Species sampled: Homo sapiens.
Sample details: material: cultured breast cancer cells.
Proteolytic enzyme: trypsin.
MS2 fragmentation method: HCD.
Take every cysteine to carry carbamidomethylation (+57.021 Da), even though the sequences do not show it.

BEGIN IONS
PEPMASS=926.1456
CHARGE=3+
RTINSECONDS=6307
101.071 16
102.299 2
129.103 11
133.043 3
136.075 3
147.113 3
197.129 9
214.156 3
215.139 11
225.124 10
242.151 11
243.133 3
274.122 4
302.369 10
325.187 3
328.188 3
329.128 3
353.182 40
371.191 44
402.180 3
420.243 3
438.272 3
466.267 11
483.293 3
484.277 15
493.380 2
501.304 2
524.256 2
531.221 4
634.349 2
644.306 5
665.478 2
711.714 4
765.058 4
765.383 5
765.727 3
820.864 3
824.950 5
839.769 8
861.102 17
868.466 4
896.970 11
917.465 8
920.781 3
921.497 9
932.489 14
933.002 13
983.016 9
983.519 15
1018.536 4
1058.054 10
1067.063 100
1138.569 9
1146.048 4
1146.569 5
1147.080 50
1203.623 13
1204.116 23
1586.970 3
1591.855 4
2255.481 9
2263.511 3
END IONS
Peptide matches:
* ELQICPATAGSGPAATQDFSKLLSSVK: firm
Mods: only the fixed ones
Chemical formula: C120H198N32O41S
Error: +1.3 ppm
Share of listed intensity explained: 76%
Protein's organism: Homo sapiens
Order not fixed by the main ion series: E1-L2, P13-L23, S24-V26
Identified fragments: Imm-Q = 101.071, y1-H2O = 129.103, Imm-C(cam) = 133.043, y1 = 147.113, internal LQ-CO = 214.156, a2 = 215.139, b2-H2O = 225.124, internal LQ = 242.151, b2 = 243.133, internal IC = 274.122, internal CPA = 329.128, b3-H2O = 353.182, b3 = 371.191, internal QIC = 402.180, y4 = 420.243, b4-H2O = 466.267, b4 = 484.277, b5 = 644.306, y16^2 = 824.950, y17^2 = 868.466, y18^2 = 896.970, y19^2 = 932.489, y20^2 = 983.016, y20^2+i = 983.519, y21^2 = 1018.536, y22-H2O^2 = 1058.054, y22^2 = 1067.063, y23-NH3^2 = 1138.569, y23^2 = 1147.080, y24^2 = 1203.623, y24^2+i = 1204.116, y15 = 1591.855